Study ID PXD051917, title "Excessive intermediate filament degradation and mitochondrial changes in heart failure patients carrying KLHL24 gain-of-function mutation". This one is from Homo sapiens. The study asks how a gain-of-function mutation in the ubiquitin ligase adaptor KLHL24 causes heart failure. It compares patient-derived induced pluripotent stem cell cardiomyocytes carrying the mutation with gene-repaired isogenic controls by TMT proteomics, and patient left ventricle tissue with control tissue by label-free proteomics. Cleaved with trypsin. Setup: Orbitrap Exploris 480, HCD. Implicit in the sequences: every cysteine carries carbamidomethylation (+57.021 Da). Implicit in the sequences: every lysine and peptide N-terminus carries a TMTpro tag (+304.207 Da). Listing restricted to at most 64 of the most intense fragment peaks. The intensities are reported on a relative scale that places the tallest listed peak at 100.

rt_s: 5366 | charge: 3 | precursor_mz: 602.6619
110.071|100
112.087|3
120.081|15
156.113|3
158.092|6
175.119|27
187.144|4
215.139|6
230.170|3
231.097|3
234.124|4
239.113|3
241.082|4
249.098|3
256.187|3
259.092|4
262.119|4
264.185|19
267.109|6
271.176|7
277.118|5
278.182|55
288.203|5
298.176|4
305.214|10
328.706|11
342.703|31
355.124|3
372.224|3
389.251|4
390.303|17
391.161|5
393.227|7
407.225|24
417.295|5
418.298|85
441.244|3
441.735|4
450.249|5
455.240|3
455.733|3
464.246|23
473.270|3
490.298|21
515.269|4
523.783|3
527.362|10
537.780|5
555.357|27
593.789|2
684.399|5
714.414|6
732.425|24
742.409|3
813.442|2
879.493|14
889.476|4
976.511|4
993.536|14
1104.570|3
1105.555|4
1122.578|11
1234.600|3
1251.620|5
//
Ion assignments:
imm H: 110.071
imm R-NH3: 112.087
imm F: 120.081
y1-NH3: 158.092
y1: 175.119
int. IT-CO: 187.144
int. IT: 215.139
int. EE-CO: 231.097
int. NF-CO: 234.124
int. HE-CO: 239.113
int. EE-H2O: 241.082
int. HE-H2O: 249.098
int. EE: 259.092
int. NF: 262.119
int. HE: 267.109
y2-NH3: 271.176
int. FE: 277.118
b2²⁺: 278.182
y2: 288.203
tag ion: 305.214
b3²⁺: 342.703
y3-NH3: 372.224
y3: 389.251
a1: 390.303
int. ENF: 391.161
b4²⁺: 407.225
b1: 418.298
b5-H2O²⁺: 455.240
b5-NH3²⁺: 455.733
b5²⁺: 464.246
y4-NH3: 473.270
y4: 490.298
a2: 527.362
b6²⁺: 537.780
b2: 555.357
b7-NH3²⁺: 593.789
b3: 684.399
y6-H2O: 714.414
y6: 732.425
b4: 813.442
y7: 879.493
y8-NH3: 976.511
y8: 993.536
y9-H2O: 1104.570
y9-NH3: 1105.555
y9: 1122.578
y10-NH3: 1234.600
y10: 1251.620
Peptide candidates:
#1 LHEENFEITTLR (99%)
PTMs: only the fixed ones
Chemical formula: C74[13C]7H129N19[15N]2O25
Calculated mass: 1804.9644 Da
Explained intensity: 88%
Neutral mass: 1804.964 Da